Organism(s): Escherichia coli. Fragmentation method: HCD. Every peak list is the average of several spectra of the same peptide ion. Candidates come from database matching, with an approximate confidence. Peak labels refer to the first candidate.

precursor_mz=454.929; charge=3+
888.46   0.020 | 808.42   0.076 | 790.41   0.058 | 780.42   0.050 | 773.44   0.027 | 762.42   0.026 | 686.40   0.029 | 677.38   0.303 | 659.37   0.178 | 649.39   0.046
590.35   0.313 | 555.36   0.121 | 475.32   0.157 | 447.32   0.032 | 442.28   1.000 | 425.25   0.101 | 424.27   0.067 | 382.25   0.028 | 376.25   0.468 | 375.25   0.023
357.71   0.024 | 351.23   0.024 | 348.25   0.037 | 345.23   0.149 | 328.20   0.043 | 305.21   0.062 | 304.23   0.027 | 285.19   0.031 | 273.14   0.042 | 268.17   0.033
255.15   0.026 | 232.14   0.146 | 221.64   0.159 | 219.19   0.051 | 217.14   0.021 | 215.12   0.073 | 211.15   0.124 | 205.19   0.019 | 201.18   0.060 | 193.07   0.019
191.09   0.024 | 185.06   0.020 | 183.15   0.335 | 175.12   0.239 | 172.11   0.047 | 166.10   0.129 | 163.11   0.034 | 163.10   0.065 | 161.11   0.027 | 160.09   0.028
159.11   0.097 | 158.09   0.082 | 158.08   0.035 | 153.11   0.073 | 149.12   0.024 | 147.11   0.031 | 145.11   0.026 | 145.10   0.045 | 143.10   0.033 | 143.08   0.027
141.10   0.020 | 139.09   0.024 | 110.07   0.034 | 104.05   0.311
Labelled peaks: [(175.12, "y1 +R"), (232.14, "y2 +G"), (345.23, "y3 +I"), (442.28, "y4 +P"), (221.64, "y4^2+"), (555.36, "y5 +I"), (686.40, "y6 +M"), (773.44, "y7 +S"), (888.46, "y8 +D"), (376.25, "b1 +[iTRAQ8plex]-A"), (475.32, "b2 +V"), (590.35, "b3 +D"), (677.38, "b4 +S"), (808.42, "b5 +M"), (158.09, "y1-NH3"), (215.12, "y2-NH3"), (328.20, "y3-NH3"), (424.27, "y4-H2O"), (425.25, "y4-NH3"), (659.37, "b4-H2O"), (790.41, "b5-H2O"), (348.25, "a1"), (447.32, "a2"), (649.39, "a4"), (780.42, "a5"), (183.15, "internal-IP-CO"), (211.15, "internal-IP"), (268.17, "internal-PIG"), (104.05, "M immonium"), (305.21, "whole tag")]
Candidate peptides: {"[iTRAQ8plex]-AVDSMIPIGR": "99%"}
Modifications: an iTRAQ 8-plex tag on the N-terminus; Formula: C52[13C]7H103N16[15N]O17S; Theoretical neutral mass: 1361.7644 Da; Bonds covered: 9 of 9; Species: Escherichia coli; Residues the ladder does not order: none